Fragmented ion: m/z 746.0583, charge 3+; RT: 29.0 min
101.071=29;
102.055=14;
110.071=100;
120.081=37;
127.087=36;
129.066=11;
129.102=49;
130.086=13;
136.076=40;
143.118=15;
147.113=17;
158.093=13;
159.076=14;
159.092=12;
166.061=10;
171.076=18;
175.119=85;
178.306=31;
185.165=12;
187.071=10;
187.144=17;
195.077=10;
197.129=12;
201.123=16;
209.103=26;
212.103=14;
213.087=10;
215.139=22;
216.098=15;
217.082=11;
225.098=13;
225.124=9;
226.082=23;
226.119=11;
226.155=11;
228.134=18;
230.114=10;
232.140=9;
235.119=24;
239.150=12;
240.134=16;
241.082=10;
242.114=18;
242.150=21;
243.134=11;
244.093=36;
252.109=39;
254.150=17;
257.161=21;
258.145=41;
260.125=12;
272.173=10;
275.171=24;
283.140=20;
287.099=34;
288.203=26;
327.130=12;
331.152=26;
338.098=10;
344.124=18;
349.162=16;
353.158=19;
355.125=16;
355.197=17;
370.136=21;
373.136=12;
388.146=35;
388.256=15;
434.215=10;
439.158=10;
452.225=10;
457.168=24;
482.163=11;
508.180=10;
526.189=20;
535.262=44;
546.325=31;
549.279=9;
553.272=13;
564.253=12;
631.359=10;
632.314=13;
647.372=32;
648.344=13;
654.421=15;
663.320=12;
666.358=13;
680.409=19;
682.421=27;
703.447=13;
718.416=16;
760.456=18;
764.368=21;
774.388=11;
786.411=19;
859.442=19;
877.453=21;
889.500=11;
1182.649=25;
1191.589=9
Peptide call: NPHNTVTLVQNEELTGTIQK
Est. probability: 0.99
Close rivals: none found
Modified residues: none
Calculated mass: 2235.1495 Da
Ion assignments: y1 147.113; y2 275.171; y3 388.256; y5 546.325; y6 647.372; y7 760.456; y8 889.500; b2 212.103; b3 349.162; b5 564.253; b6 663.320; b7 764.368; b8 877.453; y1-H2O 129.102; y1-NH3 130.086; y2-H2O 257.161; y2-NH3 258.145; b2-NH3 195.077; b3-H2O 331.152; b8-H2O 859.442; int. TGT-H2O 242.114; int. TGT 260.125; int. HNT 353.158; int. NEE-H2O 355.125; int. NEE 373.136; int. HNTV 452.225; int. PHNTV 549.279; Q immonium 101.071; E immonium 102.055; H immonium 110.071

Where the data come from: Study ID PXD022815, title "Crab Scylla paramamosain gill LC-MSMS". The sample comes from Scylla paramamosain. Proteins were cut into peptides with trypsin. The spectra come from Orbitrap Fusion Lumos, and fragmentation was by HCD.